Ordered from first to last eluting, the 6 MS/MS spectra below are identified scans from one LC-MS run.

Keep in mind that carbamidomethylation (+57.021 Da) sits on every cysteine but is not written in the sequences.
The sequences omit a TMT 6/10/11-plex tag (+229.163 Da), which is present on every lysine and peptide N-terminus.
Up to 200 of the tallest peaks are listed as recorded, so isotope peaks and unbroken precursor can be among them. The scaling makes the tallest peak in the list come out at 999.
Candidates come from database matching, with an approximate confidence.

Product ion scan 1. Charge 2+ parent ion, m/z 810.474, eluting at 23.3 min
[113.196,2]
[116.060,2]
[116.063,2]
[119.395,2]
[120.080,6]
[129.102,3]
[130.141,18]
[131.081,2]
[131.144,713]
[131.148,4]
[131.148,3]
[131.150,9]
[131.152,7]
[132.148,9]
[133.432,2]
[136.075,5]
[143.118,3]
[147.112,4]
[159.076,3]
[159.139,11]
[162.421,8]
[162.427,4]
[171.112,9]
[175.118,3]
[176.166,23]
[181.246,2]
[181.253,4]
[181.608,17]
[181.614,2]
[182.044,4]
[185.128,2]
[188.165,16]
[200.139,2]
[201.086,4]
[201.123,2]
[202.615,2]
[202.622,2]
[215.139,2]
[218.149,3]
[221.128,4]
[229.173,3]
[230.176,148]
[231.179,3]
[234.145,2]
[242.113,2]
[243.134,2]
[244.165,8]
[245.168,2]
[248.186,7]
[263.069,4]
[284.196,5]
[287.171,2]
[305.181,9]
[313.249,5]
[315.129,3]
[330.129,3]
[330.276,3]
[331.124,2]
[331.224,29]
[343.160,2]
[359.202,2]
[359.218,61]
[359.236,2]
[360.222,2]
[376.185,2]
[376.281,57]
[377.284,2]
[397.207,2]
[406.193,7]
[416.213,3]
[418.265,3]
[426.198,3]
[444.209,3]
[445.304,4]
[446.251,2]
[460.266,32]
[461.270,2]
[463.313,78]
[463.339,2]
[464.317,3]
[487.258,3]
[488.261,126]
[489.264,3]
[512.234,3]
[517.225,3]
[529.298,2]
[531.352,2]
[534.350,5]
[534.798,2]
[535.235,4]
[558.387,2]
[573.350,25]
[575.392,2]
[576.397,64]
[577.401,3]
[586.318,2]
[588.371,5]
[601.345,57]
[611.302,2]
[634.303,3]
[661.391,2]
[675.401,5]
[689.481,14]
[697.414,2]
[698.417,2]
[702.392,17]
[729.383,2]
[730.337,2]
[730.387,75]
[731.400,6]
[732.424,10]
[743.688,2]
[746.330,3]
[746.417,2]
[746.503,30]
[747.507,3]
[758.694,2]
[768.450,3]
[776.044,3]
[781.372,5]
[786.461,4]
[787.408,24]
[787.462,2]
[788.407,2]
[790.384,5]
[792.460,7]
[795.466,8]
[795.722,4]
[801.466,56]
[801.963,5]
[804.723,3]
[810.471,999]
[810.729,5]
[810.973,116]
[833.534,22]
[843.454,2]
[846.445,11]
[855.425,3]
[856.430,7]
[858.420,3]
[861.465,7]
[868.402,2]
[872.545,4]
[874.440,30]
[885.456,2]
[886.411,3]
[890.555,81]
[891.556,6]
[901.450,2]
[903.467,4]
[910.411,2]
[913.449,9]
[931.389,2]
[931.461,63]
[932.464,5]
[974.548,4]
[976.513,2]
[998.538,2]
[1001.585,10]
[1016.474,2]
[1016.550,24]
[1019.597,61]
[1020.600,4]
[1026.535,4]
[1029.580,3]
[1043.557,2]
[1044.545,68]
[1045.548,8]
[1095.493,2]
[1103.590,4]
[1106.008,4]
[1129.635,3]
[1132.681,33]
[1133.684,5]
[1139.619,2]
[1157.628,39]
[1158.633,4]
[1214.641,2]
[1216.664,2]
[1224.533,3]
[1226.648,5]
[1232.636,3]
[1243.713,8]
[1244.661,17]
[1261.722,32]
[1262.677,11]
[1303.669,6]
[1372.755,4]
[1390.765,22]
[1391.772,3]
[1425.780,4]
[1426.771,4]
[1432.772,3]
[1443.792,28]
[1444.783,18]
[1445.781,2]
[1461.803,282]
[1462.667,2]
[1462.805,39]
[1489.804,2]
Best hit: EEIEGSGILSK - almost certain
Fragment annotation:
810.47,p(2+)
131.14,reporter
488.26,b2
810.97,p(2+) isotope
890.56,y7
463.31,y2
730.39,b4
1044.55,b8
576.40,y3
931.46,b7
359.22,b1
1019.60,y8
376.28,y1
601.35,b3
801.47,p-18(2+)
1157.63,b9
1132.68,y9
460.27,a2
1261.72,y10
746.50,y5
874.44,b6
331.22,a1
573.35,a3
787.41,b5
1016.55,a8
833.53,y6
130.14,reporter
1244.66,b10
702.39,a4
689.48,y4
846.45,a6
1001.59,y8-18
171.11,internal GI
131.15,reporter
913.45,b7-18
1045.55,b8 isotope
1243.71,y10-18
131.15,reporter
856.43,b6-18
891.56,y7 isotope
284.20,internal GIL
1133.68,y9 isotope
1226.65,b10-18
801.96,p-18(2+) isotope
932.46,b7 isotope
1026.54,b8-18
872.55,y7-18
131.15,reporter
1158.63,b9 isotope
903.47,a7
445.30,y2-18
1020.60,y8 isotope
489.26,b2 isotope
1129.64,a9
464.32,y2 isotope
131.15,reporter
747.51,y5 isotope
577.40,y3 isotope
143.12,internal GI-28
243.13,internal EI
215.14,internal EI-28
1216.66,a10
461.27,a2 isotope
377.28,y1 isotope
1139.62,b9-18
201.12,internal LS
360.22,b1 isotope
558.39,y3-18
788.41,b5 isotope

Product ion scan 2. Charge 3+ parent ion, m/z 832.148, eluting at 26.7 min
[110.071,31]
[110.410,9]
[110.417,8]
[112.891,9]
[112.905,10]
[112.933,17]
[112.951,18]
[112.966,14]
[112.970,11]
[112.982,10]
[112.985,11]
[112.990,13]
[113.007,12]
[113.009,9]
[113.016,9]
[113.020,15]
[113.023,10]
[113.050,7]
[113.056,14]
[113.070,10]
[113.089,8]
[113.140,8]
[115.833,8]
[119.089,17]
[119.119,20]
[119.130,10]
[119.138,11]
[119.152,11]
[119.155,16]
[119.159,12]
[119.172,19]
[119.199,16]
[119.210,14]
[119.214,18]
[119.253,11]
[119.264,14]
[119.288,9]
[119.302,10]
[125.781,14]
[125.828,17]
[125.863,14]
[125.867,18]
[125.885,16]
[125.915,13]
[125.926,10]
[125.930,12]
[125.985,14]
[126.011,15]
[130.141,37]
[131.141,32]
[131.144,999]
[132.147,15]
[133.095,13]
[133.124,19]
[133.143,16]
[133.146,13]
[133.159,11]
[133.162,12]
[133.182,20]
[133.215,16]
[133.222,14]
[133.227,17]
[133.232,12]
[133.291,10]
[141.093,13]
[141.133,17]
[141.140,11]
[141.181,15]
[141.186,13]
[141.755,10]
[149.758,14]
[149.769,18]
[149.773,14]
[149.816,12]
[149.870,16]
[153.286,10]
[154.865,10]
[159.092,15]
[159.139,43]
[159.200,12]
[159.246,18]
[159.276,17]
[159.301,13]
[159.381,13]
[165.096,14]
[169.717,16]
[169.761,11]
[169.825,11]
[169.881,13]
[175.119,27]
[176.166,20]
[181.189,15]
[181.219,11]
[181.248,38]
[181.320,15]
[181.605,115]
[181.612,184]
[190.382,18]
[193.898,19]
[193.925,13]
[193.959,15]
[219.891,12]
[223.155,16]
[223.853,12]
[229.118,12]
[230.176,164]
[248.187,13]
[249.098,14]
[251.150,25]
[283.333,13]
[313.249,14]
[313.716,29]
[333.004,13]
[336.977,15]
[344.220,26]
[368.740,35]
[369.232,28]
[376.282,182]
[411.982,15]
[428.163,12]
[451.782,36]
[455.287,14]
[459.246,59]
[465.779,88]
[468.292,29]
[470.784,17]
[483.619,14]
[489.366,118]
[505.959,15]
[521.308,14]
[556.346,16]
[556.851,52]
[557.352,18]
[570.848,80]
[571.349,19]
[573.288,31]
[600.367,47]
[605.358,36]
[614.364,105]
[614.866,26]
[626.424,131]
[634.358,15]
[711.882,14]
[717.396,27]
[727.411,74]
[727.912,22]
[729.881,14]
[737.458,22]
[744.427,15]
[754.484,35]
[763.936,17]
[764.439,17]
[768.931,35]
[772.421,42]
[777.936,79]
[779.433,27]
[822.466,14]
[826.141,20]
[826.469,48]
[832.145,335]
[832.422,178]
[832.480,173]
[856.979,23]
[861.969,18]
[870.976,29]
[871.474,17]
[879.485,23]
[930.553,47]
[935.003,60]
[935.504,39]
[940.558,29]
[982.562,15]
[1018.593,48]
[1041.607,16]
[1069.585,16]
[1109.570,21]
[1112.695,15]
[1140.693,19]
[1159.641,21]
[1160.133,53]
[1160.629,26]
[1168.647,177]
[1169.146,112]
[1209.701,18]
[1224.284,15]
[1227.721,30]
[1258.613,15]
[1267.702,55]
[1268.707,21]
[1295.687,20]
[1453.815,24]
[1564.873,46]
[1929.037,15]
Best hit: NDNKPLSPETWQHLK - almost certain
Fragment annotation:
131.14,reporter
832.15,p(3+)
376.28,y1
832.48,p(3+) isotope
626.42,y3
489.37,y2
614.36,b7(2+)
465.78,b4(2+)
570.85,b6(2+)
777.94,b10(2+)
727.41,b9(2+)
935.00,b12(2+)
459.25,b2
1267.70,y8
826.47,p-17(3+)
1018.59,y13(2+)
930.55,b4
1564.87,y11
935.50,b12(2+) isotope
130.14,reporter
605.36,b7-18(2+)
754.48,y4
768.93,b10-18(2+)
131.14,reporter
573.29,b3
110.07,imm. H
1227.72,b7
940.56,y5
313.72,y3(2+)
870.98,b11(2+)
369.23,y4-17(2+)
614.87,b7(2+) isotope
344.22,b1
1453.82,b9
727.91,b9(2+) isotope
737.46,y4-17
1268.71,y8 isotope
826.14,p-18(3+)
571.35,b6(2+) isotope
1140.69,b6
1209.70,b7-18
861.97,b11-18(2+)
470.78,y5(2+)
871.47,b11(2+) isotope
1041.61,y6
132.15,reporter isotope
634.36,y8(2+)
1112.70,a6
159.09,imm. W
521.31,y6(2+)

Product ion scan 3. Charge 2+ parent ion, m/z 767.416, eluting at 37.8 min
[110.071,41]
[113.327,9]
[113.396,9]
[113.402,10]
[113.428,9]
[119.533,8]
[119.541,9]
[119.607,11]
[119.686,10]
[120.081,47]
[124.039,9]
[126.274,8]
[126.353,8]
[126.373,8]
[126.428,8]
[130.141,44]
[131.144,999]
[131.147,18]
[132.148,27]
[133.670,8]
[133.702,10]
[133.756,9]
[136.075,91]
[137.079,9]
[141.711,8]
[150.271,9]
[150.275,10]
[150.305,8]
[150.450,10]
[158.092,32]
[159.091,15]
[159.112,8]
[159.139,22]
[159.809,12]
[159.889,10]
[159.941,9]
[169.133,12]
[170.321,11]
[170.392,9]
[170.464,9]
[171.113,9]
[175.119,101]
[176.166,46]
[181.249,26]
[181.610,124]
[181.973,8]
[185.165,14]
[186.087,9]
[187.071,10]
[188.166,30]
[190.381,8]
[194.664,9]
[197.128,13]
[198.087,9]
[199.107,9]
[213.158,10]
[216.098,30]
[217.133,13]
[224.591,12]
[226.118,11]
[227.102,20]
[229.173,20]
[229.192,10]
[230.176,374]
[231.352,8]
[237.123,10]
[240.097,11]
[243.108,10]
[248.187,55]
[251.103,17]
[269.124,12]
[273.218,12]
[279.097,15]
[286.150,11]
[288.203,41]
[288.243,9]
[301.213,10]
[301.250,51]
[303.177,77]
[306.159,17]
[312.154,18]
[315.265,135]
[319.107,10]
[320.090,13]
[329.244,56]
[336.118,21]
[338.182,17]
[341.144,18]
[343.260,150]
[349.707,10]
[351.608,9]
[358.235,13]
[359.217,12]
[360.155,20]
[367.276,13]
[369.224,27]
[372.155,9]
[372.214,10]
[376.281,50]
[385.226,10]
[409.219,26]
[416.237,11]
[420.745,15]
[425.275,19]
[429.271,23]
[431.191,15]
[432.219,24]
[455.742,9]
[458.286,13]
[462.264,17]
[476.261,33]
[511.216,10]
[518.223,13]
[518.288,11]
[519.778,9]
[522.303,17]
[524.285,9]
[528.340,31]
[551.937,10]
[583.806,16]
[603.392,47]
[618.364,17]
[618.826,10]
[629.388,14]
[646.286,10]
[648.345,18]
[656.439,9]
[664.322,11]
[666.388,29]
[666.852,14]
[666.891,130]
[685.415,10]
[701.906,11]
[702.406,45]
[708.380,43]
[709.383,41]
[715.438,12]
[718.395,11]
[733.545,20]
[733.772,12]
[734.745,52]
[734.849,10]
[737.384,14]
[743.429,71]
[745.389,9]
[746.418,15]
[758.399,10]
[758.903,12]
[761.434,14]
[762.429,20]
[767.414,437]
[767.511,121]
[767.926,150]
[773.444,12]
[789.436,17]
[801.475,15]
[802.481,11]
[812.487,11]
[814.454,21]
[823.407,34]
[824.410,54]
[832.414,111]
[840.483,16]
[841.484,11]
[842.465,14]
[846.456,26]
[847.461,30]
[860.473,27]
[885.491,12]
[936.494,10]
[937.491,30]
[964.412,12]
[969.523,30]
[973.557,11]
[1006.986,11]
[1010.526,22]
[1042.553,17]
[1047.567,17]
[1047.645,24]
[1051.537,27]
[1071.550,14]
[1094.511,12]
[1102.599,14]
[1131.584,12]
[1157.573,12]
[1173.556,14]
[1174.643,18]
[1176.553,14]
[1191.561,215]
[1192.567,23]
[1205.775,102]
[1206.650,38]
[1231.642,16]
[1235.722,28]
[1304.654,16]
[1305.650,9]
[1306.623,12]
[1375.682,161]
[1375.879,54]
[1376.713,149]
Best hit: LPFDASIEEQR - almost certain
Fragment annotation:
131.14,reporter
767.41,p(2+)
1191.56,y10
832.41,y7
175.12,y1
303.18,y2
120.08,imm. F
702.41,b4
130.14,reporter
158.09,y1-17
132.15,reporter isotope
860.47,b6
432.22,y3
1192.57,y10 isotope
360.16,internal PFD
131.15,reporter
1231.64,b9
431.19,internal PFDA
842.47,b6-18
1102.60,b8
1173.56,y10-18
518.22,internal PFDAS
1094.51,y9
773.44,b5
758.90,p-17(2+)
973.56,b7
286.15,y2-17
758.40,p-18(2+)

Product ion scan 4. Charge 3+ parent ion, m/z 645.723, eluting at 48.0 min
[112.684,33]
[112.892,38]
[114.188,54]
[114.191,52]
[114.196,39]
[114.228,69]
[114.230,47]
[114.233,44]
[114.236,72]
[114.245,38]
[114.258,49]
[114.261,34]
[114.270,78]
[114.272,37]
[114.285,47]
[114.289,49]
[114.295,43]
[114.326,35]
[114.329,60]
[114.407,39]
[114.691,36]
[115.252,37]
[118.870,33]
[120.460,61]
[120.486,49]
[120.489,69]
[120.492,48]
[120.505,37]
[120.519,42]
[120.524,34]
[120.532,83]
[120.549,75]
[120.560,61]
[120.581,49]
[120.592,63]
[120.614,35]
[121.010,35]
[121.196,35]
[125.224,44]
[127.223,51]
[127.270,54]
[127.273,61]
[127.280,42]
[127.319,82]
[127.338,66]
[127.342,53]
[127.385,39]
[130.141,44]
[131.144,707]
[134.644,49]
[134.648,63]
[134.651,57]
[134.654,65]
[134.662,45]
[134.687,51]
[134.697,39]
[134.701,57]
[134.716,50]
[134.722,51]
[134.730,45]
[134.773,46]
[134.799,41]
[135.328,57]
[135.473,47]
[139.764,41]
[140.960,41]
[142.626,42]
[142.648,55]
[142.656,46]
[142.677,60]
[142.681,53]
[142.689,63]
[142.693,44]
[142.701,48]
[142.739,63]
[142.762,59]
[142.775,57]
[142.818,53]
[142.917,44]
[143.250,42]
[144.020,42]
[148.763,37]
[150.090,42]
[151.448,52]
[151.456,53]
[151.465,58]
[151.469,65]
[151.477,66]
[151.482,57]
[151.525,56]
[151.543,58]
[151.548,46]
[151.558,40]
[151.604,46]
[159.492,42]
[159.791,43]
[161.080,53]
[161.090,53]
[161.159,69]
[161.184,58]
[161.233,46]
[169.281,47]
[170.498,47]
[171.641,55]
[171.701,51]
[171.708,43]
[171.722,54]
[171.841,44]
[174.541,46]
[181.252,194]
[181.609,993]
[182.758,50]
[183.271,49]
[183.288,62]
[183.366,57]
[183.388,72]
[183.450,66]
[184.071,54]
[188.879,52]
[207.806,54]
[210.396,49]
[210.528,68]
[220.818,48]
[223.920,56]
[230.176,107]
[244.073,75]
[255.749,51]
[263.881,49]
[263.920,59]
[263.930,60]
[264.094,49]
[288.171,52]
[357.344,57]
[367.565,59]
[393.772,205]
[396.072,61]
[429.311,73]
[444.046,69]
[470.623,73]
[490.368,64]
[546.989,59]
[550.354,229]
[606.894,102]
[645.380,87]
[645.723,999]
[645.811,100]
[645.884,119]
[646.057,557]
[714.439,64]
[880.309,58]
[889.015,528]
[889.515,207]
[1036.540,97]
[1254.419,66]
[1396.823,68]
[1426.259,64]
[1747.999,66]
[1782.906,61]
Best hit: KAQIAELQSFVSR - highly likely
Fragment annotation:
645.72,p(3+)
131.14,reporter
646.06,p(3+) isotope
550.35,b6(2+)
393.77,b3(2+)
606.89,b7(2+)
1036.54,y9
714.44,b9(2+)
130.14,reporter

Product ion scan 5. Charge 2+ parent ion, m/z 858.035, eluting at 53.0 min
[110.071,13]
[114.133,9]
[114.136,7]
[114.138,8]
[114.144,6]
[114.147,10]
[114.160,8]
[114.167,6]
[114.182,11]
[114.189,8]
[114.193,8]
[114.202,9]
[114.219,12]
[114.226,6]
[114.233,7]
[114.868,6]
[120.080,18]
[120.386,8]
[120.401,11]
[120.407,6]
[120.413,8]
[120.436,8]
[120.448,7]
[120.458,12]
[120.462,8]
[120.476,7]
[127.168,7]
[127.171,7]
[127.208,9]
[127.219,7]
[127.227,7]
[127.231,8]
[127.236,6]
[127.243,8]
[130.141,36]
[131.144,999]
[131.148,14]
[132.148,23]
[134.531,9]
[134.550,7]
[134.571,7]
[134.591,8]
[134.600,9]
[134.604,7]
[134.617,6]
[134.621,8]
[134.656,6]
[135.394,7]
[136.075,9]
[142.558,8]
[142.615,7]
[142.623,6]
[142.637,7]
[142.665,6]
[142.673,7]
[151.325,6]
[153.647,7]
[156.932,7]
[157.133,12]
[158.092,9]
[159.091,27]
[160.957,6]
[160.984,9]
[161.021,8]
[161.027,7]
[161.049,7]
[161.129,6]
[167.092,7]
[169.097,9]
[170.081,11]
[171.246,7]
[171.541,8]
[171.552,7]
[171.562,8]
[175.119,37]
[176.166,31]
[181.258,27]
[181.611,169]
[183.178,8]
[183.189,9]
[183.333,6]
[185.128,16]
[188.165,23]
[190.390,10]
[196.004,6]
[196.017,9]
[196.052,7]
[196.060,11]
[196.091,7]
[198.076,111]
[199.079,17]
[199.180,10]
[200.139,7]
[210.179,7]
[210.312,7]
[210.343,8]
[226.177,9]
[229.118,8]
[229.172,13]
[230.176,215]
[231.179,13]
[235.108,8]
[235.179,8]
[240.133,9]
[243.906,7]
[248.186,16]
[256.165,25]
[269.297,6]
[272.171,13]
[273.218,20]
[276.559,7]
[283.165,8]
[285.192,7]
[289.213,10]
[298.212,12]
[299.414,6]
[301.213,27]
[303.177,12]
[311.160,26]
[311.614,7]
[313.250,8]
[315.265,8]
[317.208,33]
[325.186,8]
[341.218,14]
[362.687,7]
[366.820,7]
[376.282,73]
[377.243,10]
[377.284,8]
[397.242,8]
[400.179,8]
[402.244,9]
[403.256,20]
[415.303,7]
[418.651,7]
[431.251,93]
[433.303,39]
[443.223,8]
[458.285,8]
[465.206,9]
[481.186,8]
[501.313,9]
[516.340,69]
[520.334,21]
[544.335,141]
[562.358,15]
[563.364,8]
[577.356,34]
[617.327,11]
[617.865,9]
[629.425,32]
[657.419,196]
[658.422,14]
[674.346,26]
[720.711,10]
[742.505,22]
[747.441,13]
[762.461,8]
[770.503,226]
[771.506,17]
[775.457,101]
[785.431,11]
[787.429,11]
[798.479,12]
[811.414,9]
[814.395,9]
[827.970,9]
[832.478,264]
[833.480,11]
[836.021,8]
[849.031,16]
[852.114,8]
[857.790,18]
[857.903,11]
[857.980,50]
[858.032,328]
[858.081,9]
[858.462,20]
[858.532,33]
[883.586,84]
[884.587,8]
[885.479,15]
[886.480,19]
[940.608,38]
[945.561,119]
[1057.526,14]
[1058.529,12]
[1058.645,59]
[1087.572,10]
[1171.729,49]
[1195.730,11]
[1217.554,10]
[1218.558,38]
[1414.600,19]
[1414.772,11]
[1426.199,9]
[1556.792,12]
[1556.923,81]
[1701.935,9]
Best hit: SNILLIGPTGSGK - almost certain
Fragment annotation:
131.14,reporter
858.03,p(2+)
832.48,y7
770.50,b5
657.42,b4
544.34,b3
945.56,y8
775.46,y6
431.25,b2
883.59,b6
376.28,y1
516.34,a3
1058.65,y9
1171.73,y10
433.30,y2
940.61,b7
130.14,reporter
577.36,y4
858.53,p(2+) isotope
317.21,b1
629.43,a4
132.15,reporter isotope
742.51,a5
520.33,y3
403.26,a2
771.51,b5 isotope
849.03,p-18(2+)
131.15,reporter
658.42,b4 isotope
341.22,internal NIL
833.48,y7 isotope
1195.73,b10
289.21,a1
884.59,b6 isotope
377.28,y1 isotope

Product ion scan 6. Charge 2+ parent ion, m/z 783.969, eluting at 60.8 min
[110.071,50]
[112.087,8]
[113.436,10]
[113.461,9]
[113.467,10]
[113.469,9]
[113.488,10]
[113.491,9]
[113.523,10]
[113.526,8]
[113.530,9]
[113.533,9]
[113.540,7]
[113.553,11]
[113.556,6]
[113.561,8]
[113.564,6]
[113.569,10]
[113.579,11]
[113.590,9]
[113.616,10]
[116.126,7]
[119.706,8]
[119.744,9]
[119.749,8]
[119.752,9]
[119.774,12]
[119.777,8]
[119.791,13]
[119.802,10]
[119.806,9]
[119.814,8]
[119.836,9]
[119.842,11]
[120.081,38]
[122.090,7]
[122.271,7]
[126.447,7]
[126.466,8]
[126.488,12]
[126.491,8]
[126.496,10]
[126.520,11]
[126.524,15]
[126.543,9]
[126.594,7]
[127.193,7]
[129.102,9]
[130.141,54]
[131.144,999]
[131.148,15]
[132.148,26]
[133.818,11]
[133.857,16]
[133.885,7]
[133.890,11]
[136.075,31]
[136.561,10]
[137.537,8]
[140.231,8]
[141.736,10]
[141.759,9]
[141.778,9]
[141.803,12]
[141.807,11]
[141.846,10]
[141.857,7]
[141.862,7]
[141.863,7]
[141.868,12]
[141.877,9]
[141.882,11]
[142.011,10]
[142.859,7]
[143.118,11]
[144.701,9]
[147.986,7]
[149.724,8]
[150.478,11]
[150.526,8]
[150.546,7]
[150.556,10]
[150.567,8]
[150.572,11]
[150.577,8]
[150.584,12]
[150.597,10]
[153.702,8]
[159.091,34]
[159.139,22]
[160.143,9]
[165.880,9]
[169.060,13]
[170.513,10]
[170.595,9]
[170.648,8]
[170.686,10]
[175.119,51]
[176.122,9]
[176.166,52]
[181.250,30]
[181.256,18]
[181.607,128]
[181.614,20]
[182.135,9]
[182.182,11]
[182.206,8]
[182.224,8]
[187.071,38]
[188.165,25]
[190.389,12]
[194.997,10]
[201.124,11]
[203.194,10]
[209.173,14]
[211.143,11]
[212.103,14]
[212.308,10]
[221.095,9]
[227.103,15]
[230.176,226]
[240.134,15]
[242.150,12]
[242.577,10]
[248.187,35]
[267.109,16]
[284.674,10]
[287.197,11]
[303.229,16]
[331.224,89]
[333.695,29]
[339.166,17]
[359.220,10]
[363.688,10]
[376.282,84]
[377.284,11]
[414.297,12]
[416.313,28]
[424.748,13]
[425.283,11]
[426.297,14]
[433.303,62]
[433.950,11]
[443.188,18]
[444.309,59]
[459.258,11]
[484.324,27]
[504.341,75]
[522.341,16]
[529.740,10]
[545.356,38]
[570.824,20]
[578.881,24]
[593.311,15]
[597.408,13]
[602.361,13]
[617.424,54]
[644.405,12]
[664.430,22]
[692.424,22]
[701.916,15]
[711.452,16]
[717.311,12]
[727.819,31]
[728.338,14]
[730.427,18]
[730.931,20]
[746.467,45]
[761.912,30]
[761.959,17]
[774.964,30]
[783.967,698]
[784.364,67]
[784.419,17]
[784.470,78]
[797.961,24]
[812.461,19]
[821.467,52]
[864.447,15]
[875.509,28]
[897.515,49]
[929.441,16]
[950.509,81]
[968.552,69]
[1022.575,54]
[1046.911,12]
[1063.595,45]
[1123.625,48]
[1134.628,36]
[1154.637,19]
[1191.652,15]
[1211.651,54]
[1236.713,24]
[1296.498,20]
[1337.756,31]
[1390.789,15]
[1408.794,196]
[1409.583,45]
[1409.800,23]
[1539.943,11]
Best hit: TITFEEIAGK - almost certain
Fragment annotation:
131.14,reporter
783.97,p(2+)
331.22,b1
376.28,y1
950.51,b6
784.47,p(2+) isotope
504.34,y3
433.30,y2
444.31,b2
1022.58,y7
130.14,reporter
617.42,y4
821.47,b5
1123.63,y8
746.47,y5
1063.60,b7
120.08,imm. F
545.36,b3
1134.63,b8
774.96,p-18(2+)
416.31,a2
875.51,y6
132.15,reporter isotope
1236.71,y9
664.43,a4
692.42,b4
303.23,a1
1191.65,b9
131.15,reporter
426.30,b2-18
242.15,internal IAG
377.28,y1 isotope

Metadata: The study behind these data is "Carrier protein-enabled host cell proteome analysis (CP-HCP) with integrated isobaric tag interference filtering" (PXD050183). Taxonomy: Escherichia coli. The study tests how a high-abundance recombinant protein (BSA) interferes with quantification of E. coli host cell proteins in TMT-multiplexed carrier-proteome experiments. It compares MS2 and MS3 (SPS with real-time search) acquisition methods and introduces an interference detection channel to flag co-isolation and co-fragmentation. Experimental condition: strain: DH5-alpha; material: cell lysate digest; medium: LB broth. Proteolysis: trypsin. The instrument was Orbitrap Fusion, and the fragmentation method was HCD.